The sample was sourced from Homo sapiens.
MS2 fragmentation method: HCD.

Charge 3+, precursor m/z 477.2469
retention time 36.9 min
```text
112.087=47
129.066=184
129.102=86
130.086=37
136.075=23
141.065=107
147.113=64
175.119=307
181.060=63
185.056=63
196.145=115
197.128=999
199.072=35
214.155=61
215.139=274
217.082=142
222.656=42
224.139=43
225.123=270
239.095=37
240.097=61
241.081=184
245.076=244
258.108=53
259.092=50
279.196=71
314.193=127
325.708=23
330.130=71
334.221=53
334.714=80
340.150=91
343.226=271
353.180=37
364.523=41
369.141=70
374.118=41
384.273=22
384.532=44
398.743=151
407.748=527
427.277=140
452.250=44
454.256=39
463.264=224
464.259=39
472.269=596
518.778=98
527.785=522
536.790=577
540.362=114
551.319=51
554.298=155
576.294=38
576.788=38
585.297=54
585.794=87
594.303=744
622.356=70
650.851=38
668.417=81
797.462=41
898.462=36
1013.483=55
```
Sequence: ELDEEEQLLRR - high, 99%
Theoretical neutral mass: 1428.7209 Da
Matched intensity: 68%
Cleavages seen: 9 of 10
From protein: Deubiquitinase OTUD6B (OTUD6B, Q8N6M0)
Neutral mass: 1428.719 Da
Order not fixed by the main ion series: L9-R10
Peak annotations: 112.087 imm. R-NH3 | 175.119 y1 | 215.139 a2 | 217.082 internal DE-CO | 222.656 y3(2+) | 225.123 b2-H2O | 240.097 internal EQ-H2O | 241.081 internal EE-H2O | 245.076 internal DE | 258.108 internal EQ | 259.092 internal EE | 279.196 y4(2+) | 314.193 y2-NH3 | 334.714 y5-NH3(2+) | 340.150 b3-H2O | 343.226 y5(2+) | 374.118 internal DEE | 398.743 y6-H2O(2+) | 407.748 y6(2+) | 427.277 y3-NH3 | 463.264 y7-H2O(2+) | 472.269 y7(2+) | 527.785 y8-H2O(2+) | 536.790 y8(2+) | 540.362 y4-NH3 | 585.297 y9-H2O(2+) | 585.794 y9-NH3(2+) | 594.303 y9(2+) | 650.851 y10(2+) | 668.417 y5-NH3 | 797.462 y6-NH3